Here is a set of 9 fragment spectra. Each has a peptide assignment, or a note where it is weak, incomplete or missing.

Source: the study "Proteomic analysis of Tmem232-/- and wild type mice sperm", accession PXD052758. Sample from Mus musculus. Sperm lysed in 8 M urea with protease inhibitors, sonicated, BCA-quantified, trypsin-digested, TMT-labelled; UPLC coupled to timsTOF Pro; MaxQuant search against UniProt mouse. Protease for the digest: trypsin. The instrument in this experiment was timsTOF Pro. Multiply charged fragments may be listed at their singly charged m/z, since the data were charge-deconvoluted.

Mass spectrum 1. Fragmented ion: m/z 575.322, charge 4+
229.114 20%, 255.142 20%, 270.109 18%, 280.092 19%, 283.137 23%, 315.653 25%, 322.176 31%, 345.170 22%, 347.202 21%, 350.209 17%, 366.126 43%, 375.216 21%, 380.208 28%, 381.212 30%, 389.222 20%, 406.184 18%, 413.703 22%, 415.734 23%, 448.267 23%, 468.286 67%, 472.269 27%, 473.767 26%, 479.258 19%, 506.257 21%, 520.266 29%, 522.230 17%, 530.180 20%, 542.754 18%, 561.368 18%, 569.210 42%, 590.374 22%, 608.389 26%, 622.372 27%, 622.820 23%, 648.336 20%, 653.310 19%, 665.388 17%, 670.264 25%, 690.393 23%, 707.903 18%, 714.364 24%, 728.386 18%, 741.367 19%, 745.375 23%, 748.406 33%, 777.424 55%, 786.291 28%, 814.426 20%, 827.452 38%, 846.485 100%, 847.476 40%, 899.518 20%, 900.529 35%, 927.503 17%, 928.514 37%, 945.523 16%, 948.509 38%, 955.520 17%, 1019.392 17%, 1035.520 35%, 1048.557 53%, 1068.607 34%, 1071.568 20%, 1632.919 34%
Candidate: SSILQHERPPPLPPT[Dehydrated]PTPVPR
Confidence: unlikely, 20%
Alternative assignments: SSILQHERPPPLPPTPT[Dehydrated]PVPR, unlikely, 20%
These differ only in where the modification sits.
Assigned peaks, taking the likeliest candidate: y4 = 468.286 | y7^2 = 375.216 | y8 = 846.485 | y9^2 = 472.269 | y15 = 1632.919 | b9 = 1048.557 | y2-NH3 = 255.142 | y13-H2O^2 = 665.388 | b6-H2O = 648.336 | b18-H2O^2 = 955.520 | int RPPP = 448.267

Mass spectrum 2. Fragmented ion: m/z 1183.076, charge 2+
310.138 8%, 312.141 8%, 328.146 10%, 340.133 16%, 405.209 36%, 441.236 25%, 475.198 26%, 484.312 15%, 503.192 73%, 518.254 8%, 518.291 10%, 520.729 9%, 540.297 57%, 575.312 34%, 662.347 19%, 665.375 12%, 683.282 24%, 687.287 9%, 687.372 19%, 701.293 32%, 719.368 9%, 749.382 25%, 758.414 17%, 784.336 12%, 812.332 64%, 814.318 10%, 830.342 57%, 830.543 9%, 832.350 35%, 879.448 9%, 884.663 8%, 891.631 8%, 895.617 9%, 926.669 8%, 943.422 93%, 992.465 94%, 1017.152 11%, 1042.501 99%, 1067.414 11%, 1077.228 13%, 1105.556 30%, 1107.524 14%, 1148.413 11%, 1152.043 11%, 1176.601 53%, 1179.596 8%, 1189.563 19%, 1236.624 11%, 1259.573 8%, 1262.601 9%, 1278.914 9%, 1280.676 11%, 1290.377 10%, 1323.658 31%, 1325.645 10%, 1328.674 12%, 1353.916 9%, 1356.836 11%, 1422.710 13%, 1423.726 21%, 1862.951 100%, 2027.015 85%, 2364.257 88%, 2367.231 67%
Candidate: C[Pyro-carbamidomethyl]PVYPTELVFALDQSSGITER
Confidence: likely, 70%
Alternative assignments: -
Assigned peaks: y3 = 405.209 | y4 = 518.291 | y5 = 575.312 | y6 = 662.347 | y7 = 749.382 | y9 = 992.465 | y10 = 1105.556 | y11 = 1176.601 | y12 = 1323.658 | y13 = 1422.710 | y17 = 1862.951 | b3 = 340.133 | b4 = 503.192 | b6 = 701.293 | b7 = 830.342 | b8 = 943.422 | b9 = 1042.501 | b10 = 1189.563 | b6-H2O = 683.282 | b7-H2O = 812.332 | a3 = 312.141 | a4 = 475.198 | int PTEL = 441.236 | int PTELVF = 687.372

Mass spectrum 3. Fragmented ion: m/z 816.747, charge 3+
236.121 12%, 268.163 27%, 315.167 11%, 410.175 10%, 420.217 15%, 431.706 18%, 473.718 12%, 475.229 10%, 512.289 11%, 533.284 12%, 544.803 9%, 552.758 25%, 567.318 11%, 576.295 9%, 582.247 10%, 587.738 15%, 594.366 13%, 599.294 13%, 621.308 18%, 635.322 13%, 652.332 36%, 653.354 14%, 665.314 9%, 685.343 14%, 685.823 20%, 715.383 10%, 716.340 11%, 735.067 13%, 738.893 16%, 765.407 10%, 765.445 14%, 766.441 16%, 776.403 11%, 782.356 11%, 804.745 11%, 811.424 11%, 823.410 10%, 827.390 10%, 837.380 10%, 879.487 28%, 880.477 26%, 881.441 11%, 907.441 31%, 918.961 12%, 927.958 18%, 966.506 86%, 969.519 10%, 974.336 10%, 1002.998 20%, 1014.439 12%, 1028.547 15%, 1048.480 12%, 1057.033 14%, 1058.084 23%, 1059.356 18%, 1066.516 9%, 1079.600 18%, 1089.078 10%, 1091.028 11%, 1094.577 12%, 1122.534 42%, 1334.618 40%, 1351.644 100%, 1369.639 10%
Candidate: [Delta:H(2)C(2)]-LQPHEFQGGTFTISNLGMFGIK
Confidence: unlikely, 30%
Alternative assignments: -
Assigned peaks: y7 = 765.445 | y8 = 879.487 | y9 = 966.506 | y10 = 1079.600 | y20^2 = 1091.028 | b2 = 268.163 | b12 = 1369.639 | b12^2 = 685.343 | b19^2 = 1066.516 | y6-NH3 = 635.322 | b8-NH3^2 = 473.718 | b10-NH3^2 = 552.758 | b12-H2O = 1351.644 | b17-NH3^2 = 918.961 | int ISN = 315.167

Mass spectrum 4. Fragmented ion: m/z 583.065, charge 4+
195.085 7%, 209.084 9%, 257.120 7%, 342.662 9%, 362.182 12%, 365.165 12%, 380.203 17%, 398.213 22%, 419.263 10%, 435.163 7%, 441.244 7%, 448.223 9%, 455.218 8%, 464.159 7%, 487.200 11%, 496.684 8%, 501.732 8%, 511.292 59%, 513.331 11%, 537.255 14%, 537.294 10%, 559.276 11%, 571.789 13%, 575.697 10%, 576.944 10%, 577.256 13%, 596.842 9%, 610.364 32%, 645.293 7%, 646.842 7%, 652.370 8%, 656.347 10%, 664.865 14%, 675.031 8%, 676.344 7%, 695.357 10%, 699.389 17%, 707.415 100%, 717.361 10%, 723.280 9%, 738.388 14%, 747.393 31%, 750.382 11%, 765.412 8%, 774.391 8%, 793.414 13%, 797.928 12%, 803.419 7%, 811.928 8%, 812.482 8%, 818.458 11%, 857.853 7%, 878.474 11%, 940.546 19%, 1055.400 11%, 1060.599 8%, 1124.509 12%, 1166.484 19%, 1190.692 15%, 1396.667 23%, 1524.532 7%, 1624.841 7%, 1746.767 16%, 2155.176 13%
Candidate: ATVKGELIQHISSEEPVLHNK
Confidence: probable, 90%
Alternative assignments: -
Chemical formula: C102H169N29O33; Theoretical neutral mass: 2328.2438 Da; Explained intensity: 42%; Protein's organism: Mus musculus; Cleavage: one end was not made by the enzyme
Assigned peaks: y3 = 398.213 | y4 = 511.292 | y5 = 610.364 | y6 = 707.415 | y12^2 = 695.357 | b8 = 812.482 | b9 = 940.546 | b11 = 1190.692 | b14^2 = 747.393 | b15^2 = 811.928 | y3-H2O = 380.203 | y7-H2O = 818.458 | y13-H2O^2 = 750.382 | b14-H2O^2 = 738.388 | b15-NH3^2 = 803.419

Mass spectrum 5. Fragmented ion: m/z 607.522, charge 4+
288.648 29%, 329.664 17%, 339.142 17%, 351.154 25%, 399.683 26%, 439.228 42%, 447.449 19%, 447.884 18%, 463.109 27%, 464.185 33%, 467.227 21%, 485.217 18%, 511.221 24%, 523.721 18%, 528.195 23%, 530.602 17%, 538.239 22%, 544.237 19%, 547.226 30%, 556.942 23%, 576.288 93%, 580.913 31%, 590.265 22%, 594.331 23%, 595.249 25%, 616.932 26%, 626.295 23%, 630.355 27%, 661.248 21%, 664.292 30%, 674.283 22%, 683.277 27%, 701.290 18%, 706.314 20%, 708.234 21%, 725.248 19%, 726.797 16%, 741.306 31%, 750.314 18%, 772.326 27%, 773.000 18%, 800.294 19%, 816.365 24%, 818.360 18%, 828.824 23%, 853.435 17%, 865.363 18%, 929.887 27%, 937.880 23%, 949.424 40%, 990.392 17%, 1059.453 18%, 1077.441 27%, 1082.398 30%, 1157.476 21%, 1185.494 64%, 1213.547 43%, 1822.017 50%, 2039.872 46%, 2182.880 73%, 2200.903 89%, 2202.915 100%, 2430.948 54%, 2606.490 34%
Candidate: ILYYHREDMEEDQEHTYR
Confidence: likely, 80%
Alternative assignments: -
Assigned peaks: y3 = 439.228 | y4 = 576.288 | y4^2 = 288.648 | y8 = 1077.441 | y11^2 = 726.797 | y14^2 = 937.880 | y16 = 2200.903 | y17^2 = 1157.476 | y6-NH3 = 816.365 | y8-H2O = 1059.453 | y9-NH3^2 = 595.249 | y16-H2O = 2182.880 | int HRED = 538.239

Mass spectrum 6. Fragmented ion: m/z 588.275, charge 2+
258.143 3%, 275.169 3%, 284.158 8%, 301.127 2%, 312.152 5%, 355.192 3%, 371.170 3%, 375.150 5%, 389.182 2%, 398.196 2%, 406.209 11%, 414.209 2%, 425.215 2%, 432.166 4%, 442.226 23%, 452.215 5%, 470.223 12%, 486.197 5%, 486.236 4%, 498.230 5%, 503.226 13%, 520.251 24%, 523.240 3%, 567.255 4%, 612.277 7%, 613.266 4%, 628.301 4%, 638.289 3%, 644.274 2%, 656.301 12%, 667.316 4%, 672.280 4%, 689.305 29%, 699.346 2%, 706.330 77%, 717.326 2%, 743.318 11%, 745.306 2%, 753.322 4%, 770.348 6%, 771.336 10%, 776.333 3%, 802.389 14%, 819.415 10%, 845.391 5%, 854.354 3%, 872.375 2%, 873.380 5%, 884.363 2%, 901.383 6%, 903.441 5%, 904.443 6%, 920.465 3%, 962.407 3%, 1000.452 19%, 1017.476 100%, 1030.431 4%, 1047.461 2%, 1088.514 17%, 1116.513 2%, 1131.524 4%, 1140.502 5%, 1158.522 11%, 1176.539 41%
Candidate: SAD[Dehydrated]TLWNMQK
Confidence: probable, 85%
Alternative assignments: SADT[Dehydrated]LWNMQK, unlikely, 5%
These differ only in where the modification sits.
Chemical formula: C51H78N14O16S; Theoretical neutral mass: 1174.5441 Da; Explained intensity: 69%; Protein's organism: Mus musculus
Assigned peaks, taking the likeliest candidate: y2 = 275.169 | y3 = 406.209 | y4 = 520.251 | y5 = 706.330 | y6 = 819.415 | y7 = 920.465 | y8 = 1017.476 | y9 = 1088.514 | b5 = 470.223 | b6 = 656.301 | b7 = 770.348 | b8 = 901.383 | y2-NH3 = 258.143 | y3-NH3 = 389.182 | y4-NH3 = 503.226 | y5-NH3 = 689.305 | y6-NH3 = 802.389 | y7-NH3 = 903.441 | y8-NH3 = 1000.452 | b5-H2O = 452.215 | b6-H2O = 638.289 | b7-NH3 = 753.322 | b8-NH3 = 884.363 | a5 = 442.226 | int WN = 301.127 | int D[Dehydrated]TL = 312.152 | int LWN = 414.209 | int WNM = 432.166 | int D[Dehydrated]TLW = 498.230

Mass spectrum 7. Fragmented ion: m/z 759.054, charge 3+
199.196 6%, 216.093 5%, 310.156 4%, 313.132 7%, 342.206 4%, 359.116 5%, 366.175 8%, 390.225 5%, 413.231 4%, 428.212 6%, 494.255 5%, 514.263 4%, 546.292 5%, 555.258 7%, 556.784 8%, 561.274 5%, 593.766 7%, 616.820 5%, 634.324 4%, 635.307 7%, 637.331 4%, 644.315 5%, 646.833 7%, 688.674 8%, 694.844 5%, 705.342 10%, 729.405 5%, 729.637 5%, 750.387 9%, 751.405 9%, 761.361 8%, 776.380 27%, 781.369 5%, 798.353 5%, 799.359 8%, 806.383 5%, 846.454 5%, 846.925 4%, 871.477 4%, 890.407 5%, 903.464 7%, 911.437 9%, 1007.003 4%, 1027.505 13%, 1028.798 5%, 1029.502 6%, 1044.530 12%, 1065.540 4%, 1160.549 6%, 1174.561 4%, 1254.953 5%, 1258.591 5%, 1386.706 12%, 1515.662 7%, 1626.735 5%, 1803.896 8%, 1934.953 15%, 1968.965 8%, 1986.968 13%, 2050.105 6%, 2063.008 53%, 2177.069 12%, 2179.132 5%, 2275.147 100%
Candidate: VLEELHKAEDSLLAADETAAK and a sodium ion in place of a proton (+21.982 Da), position not fixed by the fragments
Confidence: possible, 40%
Alternative assignments: -
Assigned peaks: y7 = 705.342 | y8 = 776.380 | y19 = 2063.008 | b3 = 342.206 | b12 = 1386.706 | b13^2 = 750.387 | b18 = 1986.968 | b19^2 = 1029.502 | b18-H2O = 1968.965 | parent = 2275.147

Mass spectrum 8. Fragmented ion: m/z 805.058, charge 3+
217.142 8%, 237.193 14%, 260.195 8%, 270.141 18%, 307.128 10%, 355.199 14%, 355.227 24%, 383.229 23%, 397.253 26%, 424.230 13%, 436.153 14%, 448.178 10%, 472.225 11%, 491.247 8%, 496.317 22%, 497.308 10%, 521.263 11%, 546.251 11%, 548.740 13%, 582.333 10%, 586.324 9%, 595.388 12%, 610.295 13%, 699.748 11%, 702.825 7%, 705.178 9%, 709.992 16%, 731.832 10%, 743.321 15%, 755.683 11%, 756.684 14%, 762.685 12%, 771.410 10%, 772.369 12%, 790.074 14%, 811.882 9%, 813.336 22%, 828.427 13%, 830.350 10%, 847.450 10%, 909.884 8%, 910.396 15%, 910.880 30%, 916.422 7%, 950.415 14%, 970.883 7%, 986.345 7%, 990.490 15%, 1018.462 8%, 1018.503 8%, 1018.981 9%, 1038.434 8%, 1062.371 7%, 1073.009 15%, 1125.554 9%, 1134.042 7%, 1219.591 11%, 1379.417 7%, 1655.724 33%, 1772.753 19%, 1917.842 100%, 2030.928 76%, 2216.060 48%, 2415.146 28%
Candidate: TPALIVYGDQDPMGSSSFQHLK + a sodium ion in place of a proton (+21.982 Da) (site open)
Confidence: possible, 40%
Alternative assignments: -
Assigned peaks: y2 = 260.195 | y3 = 397.253 | y9 = 990.490 | y15 = 1655.724 | y16^2 = 909.884 | y17 = 1917.842 | y18 = 2030.928 | b3 = 270.141 | b4 = 383.229 | b5 = 496.317 | b6 = 595.388 | b21^2 = 1134.042 | y7-H2O = 828.427 | y17-H2O^2 = 950.415

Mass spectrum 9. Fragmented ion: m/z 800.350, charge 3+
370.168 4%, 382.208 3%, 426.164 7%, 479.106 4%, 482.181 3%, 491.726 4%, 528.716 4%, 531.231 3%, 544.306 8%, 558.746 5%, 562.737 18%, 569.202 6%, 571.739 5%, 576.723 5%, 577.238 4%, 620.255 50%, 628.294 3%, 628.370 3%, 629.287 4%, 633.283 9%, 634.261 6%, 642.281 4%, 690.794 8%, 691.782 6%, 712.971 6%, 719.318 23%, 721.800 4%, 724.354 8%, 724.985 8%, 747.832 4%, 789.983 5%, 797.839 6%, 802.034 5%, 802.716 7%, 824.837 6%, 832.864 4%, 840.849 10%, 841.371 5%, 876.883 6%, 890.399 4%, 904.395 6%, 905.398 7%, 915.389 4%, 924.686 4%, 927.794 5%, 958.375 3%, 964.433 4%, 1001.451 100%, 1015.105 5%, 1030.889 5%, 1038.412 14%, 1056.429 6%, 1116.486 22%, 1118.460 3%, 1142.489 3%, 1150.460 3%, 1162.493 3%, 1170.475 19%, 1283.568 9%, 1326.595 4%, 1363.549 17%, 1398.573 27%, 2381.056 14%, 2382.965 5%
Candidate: no confident match